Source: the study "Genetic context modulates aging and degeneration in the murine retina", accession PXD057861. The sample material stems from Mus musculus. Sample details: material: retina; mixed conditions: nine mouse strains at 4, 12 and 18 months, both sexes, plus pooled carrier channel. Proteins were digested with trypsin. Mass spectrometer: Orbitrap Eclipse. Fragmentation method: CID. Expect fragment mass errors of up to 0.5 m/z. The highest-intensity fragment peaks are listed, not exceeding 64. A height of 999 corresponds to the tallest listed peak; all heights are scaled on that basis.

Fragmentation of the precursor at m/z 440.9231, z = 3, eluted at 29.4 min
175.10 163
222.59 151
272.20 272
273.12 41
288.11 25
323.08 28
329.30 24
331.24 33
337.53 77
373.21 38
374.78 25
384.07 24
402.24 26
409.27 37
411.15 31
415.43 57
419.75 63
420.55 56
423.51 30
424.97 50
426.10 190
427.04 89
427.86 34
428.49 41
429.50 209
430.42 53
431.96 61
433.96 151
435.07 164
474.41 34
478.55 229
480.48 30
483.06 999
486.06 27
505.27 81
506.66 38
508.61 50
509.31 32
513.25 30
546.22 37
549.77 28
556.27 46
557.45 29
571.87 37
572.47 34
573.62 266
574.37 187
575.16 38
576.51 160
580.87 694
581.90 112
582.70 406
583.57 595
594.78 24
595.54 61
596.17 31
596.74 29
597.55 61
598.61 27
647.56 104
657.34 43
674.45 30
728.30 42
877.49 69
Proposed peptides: {"[+304.2071]-EAAATEIRR": "99%"}
PTMs: a TMTpro tag on the N-terminus; Calculated monoisotopic mass: 1319.7482 Da; Error: -0.6 ppm; Intensity explained: 18%; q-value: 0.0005
Fragment ions:
m/z 573.62: y4 or b8²⁺
m/z 435.07: parent-H2O³⁺
m/z 175.10: y1
m/z 576.51: b3
m/z 222.59: y3²⁺
m/z 647.56: b4
m/z 505.27: b2
m/z 877.49: b6
m/z 373.21: y6²⁺
m/z 331.24: y2
m/z 674.45: y5